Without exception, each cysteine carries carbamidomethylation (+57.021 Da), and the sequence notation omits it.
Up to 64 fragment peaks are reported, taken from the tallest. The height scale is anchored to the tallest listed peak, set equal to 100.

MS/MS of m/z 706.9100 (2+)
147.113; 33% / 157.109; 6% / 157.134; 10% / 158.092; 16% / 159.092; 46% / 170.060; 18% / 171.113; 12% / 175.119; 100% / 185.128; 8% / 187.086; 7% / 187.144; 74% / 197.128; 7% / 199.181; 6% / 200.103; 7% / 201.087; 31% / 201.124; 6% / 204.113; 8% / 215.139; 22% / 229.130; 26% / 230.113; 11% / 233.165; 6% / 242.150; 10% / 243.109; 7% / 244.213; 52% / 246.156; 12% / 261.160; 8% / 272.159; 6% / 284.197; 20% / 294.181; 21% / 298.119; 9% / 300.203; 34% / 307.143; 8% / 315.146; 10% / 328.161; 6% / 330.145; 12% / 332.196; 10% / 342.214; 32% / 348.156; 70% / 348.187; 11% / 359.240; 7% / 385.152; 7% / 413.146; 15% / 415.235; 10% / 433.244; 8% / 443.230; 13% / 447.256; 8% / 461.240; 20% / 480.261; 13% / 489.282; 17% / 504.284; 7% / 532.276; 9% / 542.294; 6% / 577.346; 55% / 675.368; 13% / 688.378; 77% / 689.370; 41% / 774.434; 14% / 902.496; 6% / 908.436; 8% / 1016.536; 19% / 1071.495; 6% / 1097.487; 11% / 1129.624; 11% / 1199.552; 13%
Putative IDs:
1. GLILNQVDIVNSK	probable, 90%
PTMs: none | Molecular formula: C62H109N17O20 | Mass error: +1.4 ppm | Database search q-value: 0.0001 | Neutral mass: 1411.805 Da | Order taken from the database: G1-L2, D8-I9, N11-S12
Fragment annotation: 147.113 [y1], 171.113 [b2], 284.197 [b3], 348.187 [y3], 447.256 [y4], 675.368 [y6], 774.434 [y7], 902.496 [y8], 1016.536 [y9], 1129.624 [y10]

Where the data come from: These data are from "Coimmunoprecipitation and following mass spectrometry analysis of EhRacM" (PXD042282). Taxon: Entamoeba histolytica HM-1:IMSS. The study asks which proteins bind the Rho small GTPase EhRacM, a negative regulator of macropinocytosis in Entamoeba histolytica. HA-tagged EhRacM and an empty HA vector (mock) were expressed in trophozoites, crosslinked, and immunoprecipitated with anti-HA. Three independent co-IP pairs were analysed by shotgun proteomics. Experimental condition: strain: HM-1:IMSS; material: trophozoites; genotype: HA-EhRacM overexpression; treatment: DSP crosslinking; medium: BIS medium; extract: anti-HA co-immunoprecipitation eluate. The digest was prepared with trypsin. The experiment used Orbitrap Fusion Lumos as its mass spectrometer.